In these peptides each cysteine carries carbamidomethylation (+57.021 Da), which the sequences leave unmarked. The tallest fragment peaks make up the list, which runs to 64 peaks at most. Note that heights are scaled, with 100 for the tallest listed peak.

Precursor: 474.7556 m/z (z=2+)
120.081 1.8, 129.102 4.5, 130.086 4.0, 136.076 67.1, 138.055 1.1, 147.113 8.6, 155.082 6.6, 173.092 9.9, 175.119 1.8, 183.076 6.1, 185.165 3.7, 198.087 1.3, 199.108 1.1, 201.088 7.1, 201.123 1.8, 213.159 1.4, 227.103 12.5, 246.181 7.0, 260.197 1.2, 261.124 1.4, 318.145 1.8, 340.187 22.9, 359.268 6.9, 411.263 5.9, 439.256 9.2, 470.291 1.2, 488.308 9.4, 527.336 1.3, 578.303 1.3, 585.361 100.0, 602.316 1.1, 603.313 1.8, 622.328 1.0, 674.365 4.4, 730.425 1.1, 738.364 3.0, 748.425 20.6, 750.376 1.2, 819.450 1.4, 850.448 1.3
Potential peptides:
1. EAYPELVK (0.99)
Modified residues: none
Precursor mass error: +0.3 ppm
Backbone bonds with an ion: 6 of 7
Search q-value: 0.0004
Precursor neutral mass: 947.497 Da
Residues whose order the peaks leave open: E1-A2
Fragment annotation:
585.361	y5
136.076	immonium Y
340.187	int. PEL
748.425	y6
227.103	int. PE
173.092	a2
488.308	y4
439.256	int. PELV
147.113	y1
201.088	b2
246.181	y2
359.268	y3
183.076	b2-H2O
129.102	y1-H2O
130.086	y1-NH3
185.165	int. LV-CO
213.159	int. LV
261.124	int. YP
199.108	int. PE-CO

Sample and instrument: The study covers Spodoptera frugiperda and Trichoplusia ni. Sample conditions: strain: High Five; material: cells; extract: tryptic peptides, high pH reversed-phase prefractionated; method: MaxQuant Andromeda peak list, HCD FTMS. Digestion was done with trypsin. Peaks come from MaxQuant's processed lists, in which most multiply charged fragments are given as 1+.